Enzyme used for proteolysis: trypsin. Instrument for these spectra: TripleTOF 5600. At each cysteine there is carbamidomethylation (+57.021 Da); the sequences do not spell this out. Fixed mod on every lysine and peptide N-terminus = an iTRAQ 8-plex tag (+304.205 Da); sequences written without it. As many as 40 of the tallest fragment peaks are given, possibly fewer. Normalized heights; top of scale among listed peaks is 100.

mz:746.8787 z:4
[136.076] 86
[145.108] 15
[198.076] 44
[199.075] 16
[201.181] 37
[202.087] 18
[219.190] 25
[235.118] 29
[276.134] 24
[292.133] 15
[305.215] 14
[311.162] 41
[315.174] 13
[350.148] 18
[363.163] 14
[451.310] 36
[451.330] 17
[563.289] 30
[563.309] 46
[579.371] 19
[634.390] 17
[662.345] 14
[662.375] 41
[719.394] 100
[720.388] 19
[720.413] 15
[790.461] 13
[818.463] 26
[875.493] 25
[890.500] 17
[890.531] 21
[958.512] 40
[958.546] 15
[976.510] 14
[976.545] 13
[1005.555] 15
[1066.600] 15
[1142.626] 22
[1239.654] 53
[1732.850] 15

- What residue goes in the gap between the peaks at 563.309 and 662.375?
  Spacing 99.066 -> valine (V), residue mass 99.068.

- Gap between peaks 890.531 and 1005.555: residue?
  Difference 115.024, in line with aspartate (D) (residue mass 115.027).

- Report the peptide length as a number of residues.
  25 residues long.

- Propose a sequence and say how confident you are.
  SGGGVGVGTYLSGFAMPHDGPGDLK
Estimated confidence: very high
Other contenders: none close

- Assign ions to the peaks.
  719.394 [b6], 136.076 [imm. Y], 1239.654 [y9], 563.309 [b4], 662.375 [b5], 958.512 [b9-H2O], 451.310 [y1], 563.289 [y8-NH3++], 235.118 [internal-PH], 818.463 [b7], 875.493 [b8], 276.134 [internal-GFA], 1142.626 [y8], 890.531 [y6], 350.148 [internal-PHD], 1732.850 [y14], 1005.555 [y7], 363.163 [internal-SGFA], 976.545 [b9]

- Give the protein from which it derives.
  HpcH/HpaI aldolase/citrate lyase domain-containing protein (Ahy_B10g106173, A0A444XA21), residues 285 to 309; it is shared, with other genes numbering 1.

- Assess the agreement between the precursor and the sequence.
  The computed m/z is 746.8904; the error is therefore -15.6 ppm.